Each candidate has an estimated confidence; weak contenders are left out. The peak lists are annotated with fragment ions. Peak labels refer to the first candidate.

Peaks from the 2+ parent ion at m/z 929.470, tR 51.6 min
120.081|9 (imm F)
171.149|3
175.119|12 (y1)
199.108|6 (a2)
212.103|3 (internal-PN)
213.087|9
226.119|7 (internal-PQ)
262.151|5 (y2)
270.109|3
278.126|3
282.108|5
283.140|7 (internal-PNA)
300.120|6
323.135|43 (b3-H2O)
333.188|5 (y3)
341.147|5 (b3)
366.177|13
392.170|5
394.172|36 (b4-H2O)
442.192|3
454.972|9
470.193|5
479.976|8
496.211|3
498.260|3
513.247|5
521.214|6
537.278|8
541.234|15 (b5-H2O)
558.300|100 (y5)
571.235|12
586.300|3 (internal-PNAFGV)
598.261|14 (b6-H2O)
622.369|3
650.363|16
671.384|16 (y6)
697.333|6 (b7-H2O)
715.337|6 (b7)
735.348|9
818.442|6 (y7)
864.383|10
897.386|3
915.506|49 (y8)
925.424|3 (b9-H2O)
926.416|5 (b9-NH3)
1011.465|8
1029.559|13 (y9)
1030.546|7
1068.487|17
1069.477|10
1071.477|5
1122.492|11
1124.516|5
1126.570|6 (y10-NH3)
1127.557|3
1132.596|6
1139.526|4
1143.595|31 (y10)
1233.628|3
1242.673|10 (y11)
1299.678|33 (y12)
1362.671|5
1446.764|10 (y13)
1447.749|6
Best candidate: EPNAFGVNNPFLPQASR
Probability: 99%
Formula: C83H124N24O25; Calculated monoisotopic mass: 1856.9169 Da; Taxon: Homo sapiens; Residues whose order the peaks leave open: E1-N3, P13-Q14

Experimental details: Biological source: Homo sapiens. Fragmented by HCD.